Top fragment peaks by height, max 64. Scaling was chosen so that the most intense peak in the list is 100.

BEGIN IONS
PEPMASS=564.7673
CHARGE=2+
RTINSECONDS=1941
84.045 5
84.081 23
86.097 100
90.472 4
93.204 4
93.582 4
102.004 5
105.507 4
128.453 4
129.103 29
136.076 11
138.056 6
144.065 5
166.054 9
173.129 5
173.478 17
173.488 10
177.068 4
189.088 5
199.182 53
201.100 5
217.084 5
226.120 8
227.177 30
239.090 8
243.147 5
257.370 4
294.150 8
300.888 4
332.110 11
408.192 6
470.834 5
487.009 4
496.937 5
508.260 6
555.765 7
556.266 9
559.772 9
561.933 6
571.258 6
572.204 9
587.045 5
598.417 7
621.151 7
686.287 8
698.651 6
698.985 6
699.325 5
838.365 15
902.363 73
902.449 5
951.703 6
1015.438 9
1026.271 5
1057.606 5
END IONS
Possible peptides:
1. ILSEDYNKM[Oxidation], probability 99%
Modifications: oxidation on M9; Formula: C48H77N11O18S; Calculated mass: 1127.5169 Da; Precursor mass error: +2.8 ppm; Share of listed intensity explained: 63%; Protein: WD repeat and FYVE domain-containing protein 2 (WDFY2, Q96P53); Order taken from the database: S3-E4
Peak labels:
mz,ion
86.097,L/I immonium
902.363,y(7)
199.182,a(2)
227.177,b(2)
84.081,K-NH3 immonium
838.365,y(7)-CH4SO
332.110,SED internal
136.076,Y immonium
556.266,precursor-H2O++ isotope
1015.438,y(8)
166.054,y(1)
686.287,y(5)
294.150,y(2)
555.765,precursor-H2O++
408.192,y(3)
571.258,y(4)
189.088,SE-CO internal
243.147,NK internal
84.045,E-H2O immonium
217.084,SE internal

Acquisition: The material is from Homo sapiens. Sample details: run type: fraction series; strain: SK-N-MC expressing HLA-A*02:01; material: cells; health: Ewing sarcoma; treatment: interferon gamma; dose: 100 IU/mL; time: 24 h; extract: HLA class I peptides (bb7.2 immunoprecipitation); fraction: 5. Undigested sample; no protease applied. Note that the data were acquired on Orbitrap Fusion with HCD fragmentation.